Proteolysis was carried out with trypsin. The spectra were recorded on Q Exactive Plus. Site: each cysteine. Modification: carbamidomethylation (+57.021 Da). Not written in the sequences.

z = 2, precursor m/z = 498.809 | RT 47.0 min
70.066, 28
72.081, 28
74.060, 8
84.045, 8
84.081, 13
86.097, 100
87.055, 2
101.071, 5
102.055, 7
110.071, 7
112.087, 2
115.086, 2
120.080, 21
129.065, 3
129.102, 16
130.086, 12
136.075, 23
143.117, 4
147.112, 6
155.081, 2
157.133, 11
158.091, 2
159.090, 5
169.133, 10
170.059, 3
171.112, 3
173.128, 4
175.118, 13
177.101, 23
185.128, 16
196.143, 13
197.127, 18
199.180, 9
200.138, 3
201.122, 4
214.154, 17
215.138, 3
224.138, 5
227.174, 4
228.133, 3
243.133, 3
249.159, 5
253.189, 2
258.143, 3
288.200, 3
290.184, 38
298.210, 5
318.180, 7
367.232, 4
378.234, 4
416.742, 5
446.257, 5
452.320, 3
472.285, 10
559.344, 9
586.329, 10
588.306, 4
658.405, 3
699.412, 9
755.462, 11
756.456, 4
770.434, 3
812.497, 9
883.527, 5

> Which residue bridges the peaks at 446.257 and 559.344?
The residue matching the gap of 113.087 is leucine or isoleucine (L/I), residue mass 113.084.

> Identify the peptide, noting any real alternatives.
* QLPVLGLEK 0.99

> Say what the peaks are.
147.112 -> y(1), 446.257 -> y(4), 559.344 -> y(5), 658.405 -> y(6), 755.462 -> y(7), 378.234 -> y(7)^2, 129.102 -> y(1)-18, 130.086 -> y(1)-17, 258.143 -> y(2)-18, 224.138 -> b(2)-18, 101.071 -> a(1), 214.154 -> a(2), 367.232 -> PVLG internal, 70.066 -> P immonium, 72.081 -> V immonium, 84.045 -> E-18 immonium, 84.081 -> K-17 immonium, 86.097 -> L/I immonium, 102.055 -> E immonium

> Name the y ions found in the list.
y1, y4, y5, y6 and y7.

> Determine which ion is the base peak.
The ion L/I immonium accounts for m/z 86.097: the immonium ion of leucine or isoleucine.

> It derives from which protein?
Uncharacterized protein (PTTT1_LOCUS1581, A0A8J9WZB4), residues 70 to 78.

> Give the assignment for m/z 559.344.
m/z 559.344 is due to y(5), that is, the last 5 residues (LGLEK), charge 1+.